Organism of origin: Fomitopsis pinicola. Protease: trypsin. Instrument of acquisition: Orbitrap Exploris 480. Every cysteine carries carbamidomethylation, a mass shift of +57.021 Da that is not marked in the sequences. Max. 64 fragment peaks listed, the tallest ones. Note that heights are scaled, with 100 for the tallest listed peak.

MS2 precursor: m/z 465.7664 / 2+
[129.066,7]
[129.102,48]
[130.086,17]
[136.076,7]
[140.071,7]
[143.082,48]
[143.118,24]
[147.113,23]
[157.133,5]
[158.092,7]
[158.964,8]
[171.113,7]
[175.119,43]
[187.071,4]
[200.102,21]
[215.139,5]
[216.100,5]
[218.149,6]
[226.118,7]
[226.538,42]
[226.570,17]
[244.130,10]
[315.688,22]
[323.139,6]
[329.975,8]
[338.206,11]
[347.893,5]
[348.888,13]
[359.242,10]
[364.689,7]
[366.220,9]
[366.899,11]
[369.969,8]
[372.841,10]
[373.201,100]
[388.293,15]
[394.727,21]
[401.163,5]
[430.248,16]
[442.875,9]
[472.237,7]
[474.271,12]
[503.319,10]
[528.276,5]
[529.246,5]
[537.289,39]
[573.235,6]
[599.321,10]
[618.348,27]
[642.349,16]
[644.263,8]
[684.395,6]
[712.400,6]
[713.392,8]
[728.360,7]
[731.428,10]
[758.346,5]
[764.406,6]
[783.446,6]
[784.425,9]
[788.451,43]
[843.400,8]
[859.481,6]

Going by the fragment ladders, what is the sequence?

Taking the precursor at m/z 465.7664 with its charge of 2+, we get a neutral mass of 929.518 Da.

y series, C-terminal end first, starting from the mass of water plus a proton (19.018):
y1 147.113: +128.095 = K
y3 388.293: +241.180 = a gap, perhaps K + L/I
y4 503.319: +115.026 = D
y5 618.348: +115.029 = D
y6 731.428: +113.080 = L/I
y7 788.451: +57.023 = G
y8 859.481: +71.030 = A
MH+ minus the last y ion: 71.04 = A

b series, N-terminal residue first, counted from a proton (1.007):
b2 143.082: +142.075 = a mass that would fit A + A
b3 200.102: +57.020 = G
b? 784.425: +584.323 = a gap of unknown composition
Gap between the last b ion and the whole peptide (MH+, less water): 128.09 = K

Partial sequence: AAGLDD<241.180>K. I and L are not distinguished.

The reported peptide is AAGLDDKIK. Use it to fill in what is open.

Gap 241.180 -> KI (241.179)
Calculated mass 929.518 Da; observed 929.518 Da.

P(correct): 99%
Matched peaks: 143.08 -> b2 | 129.10 -> y1-H2O | 788.45 -> y7 | 618.35 -> y5 | 147.11 -> y1 | 394.73 -> y7++ | 200.10 -> b3 | 130.09 -> y1-NH3 | 430.25 -> y8++ | 388.29 -> y3 | 503.32 -> y4 | 731.43 -> y6 | 366.22 -> y6++ | 784.43 -> b8 | 472.24 -> LDDK internal | 859.48 -> y8